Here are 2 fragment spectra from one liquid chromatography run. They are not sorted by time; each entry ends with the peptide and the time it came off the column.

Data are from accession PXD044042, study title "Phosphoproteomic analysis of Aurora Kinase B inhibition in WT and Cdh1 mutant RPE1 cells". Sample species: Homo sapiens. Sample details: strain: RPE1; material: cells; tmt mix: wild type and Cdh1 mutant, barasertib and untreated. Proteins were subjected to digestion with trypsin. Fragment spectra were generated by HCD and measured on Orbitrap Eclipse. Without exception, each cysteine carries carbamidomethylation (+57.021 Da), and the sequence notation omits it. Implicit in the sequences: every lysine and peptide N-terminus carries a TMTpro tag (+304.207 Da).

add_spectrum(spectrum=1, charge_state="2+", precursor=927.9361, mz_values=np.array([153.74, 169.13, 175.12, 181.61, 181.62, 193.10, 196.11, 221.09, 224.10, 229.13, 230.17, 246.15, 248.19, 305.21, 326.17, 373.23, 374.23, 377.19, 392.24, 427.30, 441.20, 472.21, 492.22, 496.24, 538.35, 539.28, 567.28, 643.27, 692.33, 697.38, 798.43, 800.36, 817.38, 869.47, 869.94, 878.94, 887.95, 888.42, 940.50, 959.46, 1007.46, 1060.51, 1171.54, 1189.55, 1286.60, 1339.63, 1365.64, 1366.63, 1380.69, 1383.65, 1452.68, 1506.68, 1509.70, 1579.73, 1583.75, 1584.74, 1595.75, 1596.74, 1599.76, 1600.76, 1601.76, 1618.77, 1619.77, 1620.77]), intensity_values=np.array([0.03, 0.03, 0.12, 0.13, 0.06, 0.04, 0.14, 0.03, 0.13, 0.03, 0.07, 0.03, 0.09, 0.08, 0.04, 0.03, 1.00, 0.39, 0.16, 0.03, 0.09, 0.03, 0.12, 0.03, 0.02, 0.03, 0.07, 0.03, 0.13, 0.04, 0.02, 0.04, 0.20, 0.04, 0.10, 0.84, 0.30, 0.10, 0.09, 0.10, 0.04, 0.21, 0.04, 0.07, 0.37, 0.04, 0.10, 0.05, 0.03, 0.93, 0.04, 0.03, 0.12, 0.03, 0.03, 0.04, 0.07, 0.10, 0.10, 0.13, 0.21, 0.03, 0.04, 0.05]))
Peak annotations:
  175.12 y1
  246.15 y2
  377.19 y3
  492.22 y4
  817.38 y7
  888.42 y8
  959.46 y9
  1060.51 y10
  1189.55 y11
  1286.60 y12
  1383.65 y13
  692.33 y13++
  472.21 b1
  229.13 y2-NH3
  800.36 y7-NH3
  1171.54 y11-H2O
  1365.64 y13-H2O
  1366.63 y13-NH3
  697.38 b4-H3PO4
  798.43 b5-H3PO4
  869.47 b6-H3PO4
  940.50 b7-H3PO4
  1380.69 b11-H3PO4
  878.94 precursor-H3PO4++
  326.17 internal-PVE
  441.20 internal-PVED
  496.24 internal-PPETA
  567.28 internal-PPETAA
  643.27 internal-PVEDMA
  305.21 intact tag
ID: S(+79.97)PPETAAPVEDMAR - confident, 99%
Elution time: 38.4 minutes

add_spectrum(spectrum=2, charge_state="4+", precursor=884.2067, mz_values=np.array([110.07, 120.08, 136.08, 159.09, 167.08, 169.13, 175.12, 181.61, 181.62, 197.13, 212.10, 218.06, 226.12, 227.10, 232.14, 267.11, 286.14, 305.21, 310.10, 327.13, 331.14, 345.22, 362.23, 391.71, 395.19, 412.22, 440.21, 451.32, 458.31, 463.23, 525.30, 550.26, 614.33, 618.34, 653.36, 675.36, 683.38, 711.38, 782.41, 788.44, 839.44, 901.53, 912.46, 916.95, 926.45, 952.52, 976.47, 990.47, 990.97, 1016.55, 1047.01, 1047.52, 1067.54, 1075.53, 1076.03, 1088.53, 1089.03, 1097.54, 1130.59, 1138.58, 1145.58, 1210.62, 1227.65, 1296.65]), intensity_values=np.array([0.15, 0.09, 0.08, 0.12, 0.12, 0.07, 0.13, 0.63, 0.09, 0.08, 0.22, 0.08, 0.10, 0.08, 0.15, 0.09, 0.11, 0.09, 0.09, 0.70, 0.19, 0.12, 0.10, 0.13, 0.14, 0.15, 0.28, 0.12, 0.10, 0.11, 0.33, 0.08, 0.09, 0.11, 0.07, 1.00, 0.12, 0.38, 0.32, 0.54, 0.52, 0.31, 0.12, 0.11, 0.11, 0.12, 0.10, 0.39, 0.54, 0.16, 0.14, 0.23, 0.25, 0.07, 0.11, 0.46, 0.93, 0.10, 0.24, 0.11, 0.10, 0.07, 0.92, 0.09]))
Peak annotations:
  175.12 y1
  232.14 y2
  345.22 y3
  458.31 y4
  618.34 y5
  675.36 y6
  788.44 y7
  901.53 y8
  1016.55 y9
  1130.59 y10
  1227.65 y11
  614.33 y11++
  362.23 b1
  525.30 b2
  711.38 b3
  782.41 b4
  839.44 b5
  952.52 b6
  1067.54 b7
  1138.58 b8
  1296.65 b10
  990.47 b16++
  1047.01 b17++
  1097.54 b18++
  1210.62 y11-NH3
  916.95 b15-H2O++
  1088.53 b18-H2O++
  1089.03 b18-NH3++
  1145.58 b19-NH3++
  683.38 a3
  212.10 internal-PN
  218.06 internal-GC
  267.11 internal-HE
  286.14 internal-GLD
  327.13 internal-PND
  331.14 internal-IGC
  440.21 internal-IPND
  110.07 imm. H
  136.08 imm. Y
  159.09 imm. W
  305.21 intact tag
  990.97 b16++ isotope
  1047.52 b17++ isotope
ID: GYWAGLDASAQTTSHELTIPNDLIGCIIGR - confident, 99%
Elution time: 130.3 minutes